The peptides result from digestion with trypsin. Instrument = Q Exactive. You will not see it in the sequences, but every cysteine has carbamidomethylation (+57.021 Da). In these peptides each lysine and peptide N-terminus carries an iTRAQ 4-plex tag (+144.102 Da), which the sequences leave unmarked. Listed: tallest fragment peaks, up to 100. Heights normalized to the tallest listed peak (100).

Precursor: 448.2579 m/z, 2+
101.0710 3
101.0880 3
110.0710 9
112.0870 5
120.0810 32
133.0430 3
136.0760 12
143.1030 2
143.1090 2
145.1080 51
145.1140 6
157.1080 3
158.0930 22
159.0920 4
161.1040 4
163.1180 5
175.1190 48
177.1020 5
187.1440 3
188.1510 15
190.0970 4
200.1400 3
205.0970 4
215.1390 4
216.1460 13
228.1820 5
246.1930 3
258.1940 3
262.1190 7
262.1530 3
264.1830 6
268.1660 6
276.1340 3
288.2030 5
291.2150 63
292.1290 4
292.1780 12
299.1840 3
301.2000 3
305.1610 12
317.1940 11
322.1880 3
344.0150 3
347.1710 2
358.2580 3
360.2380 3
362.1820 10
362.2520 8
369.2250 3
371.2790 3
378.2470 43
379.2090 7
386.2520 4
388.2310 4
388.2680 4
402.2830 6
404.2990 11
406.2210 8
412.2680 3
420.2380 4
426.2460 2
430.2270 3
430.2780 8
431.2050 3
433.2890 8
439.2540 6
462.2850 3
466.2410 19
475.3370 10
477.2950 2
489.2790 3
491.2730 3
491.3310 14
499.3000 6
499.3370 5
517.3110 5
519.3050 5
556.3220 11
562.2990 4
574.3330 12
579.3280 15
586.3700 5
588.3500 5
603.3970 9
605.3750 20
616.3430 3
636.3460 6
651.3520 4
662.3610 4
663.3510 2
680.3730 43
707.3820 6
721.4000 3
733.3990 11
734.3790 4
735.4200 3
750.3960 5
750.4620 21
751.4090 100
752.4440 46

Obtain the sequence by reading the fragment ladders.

Neutral precursor mass: 894.501 Da, from m/z 448.2579 at charge 2+.

The y ladder begins at 19.018 (water plus a proton) and is read from the C-terminus:
y1 175.1190: +156.1012 = R
y2 322.1880: +147.0690 = F
y3 379.2090: +57.0210 = G
y4 466.2410: +87.0320 = S
y5 579.3280: +113.0870 = L/I
y6 680.3730: +101.0450 = T
What remains between the final y ion and the whole peptide (MH+)? 215.14 = A with the terminal +144.10

For the b series, read from the N-terminus and start from a proton (1.007):
b1 216.1460: +215.1387 = A with the terminal +144.10
b2 317.1940: +101.0480 = T
b3 430.2780: +113.0840 = L/I
b4 517.3110: +87.0330 = S
b5 574.3330: +57.0220 = G
b6 721.4000: +147.0670 = F
How far from the last b ion to MH+ minus water? 156.10 = R

This spectrum was matched to ATLSGFR, which has a computed mass of 894.505 Da. Note that the steps do not separate L from I.

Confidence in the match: high
Peaks accounted for: y1 175.1190, y2 322.1880, y3 379.2090, y4 466.2410, y5 579.3280, y6 680.3730, b1 216.1460, b2 317.1940, b3 430.2780, b4 517.3110, b5 574.3330, b6 721.4000, y1-H2O 157.1080, y1-NH3 158.0930, y2-NH3 305.1610, y3-NH3 362.1820, y5-NH3 562.2990, y6-H2O 662.3610, y6-NH3 663.3510, b2-H2O 299.1840, b3-H2O 412.2680, b4-H2O 499.3000, b5-H2O 556.3220, a1 188.1510, a3 402.2830, precursor-H2O++ 439.2540, int(SGF) 292.1290, imm R-NH3 112.0870, imm F 120.0810, cleaved tag 145.1080